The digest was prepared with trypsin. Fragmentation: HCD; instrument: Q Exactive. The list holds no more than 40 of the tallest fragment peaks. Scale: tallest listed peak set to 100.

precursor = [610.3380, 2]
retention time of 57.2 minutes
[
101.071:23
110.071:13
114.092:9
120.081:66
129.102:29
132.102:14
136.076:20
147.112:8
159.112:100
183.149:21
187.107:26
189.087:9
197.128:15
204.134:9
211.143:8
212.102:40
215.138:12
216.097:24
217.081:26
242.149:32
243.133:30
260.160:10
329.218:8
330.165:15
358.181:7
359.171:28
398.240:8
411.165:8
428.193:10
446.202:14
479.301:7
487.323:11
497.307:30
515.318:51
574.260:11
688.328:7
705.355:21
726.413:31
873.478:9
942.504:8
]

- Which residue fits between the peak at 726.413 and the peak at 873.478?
  The residue matching the gap of 147.065 is phenylalanine (F), residue mass 147.068.

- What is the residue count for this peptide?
  Its length is 11 residues.

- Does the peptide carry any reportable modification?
  None to report.

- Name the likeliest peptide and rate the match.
  KTVSVPNFSQI [99%]

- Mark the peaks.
  101.071: imm. Q
114.092: y1-H2O
120.081: imm. F
132.102: y1
242.149: y2-H2O
243.133: y2-NH3
260.160: y2
329.218: b3
330.165: y3-NH3
359.171: internal PNF
398.240: b4-H2O
446.202: internal PNFS
487.323: a5
497.307: b5-H2O
515.318: b5
574.260: internal PNFSQ
688.328: y6-NH3
705.355: y6
726.413: b7
873.478: b8
942.504: b9-H2O

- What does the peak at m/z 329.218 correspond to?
  At m/z 329.218 the ion is b3, which denotes the first 3 residues (KTV), charge 1+.

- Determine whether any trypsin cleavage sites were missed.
  The enzyme failed to cut after K1, giving a count of 1.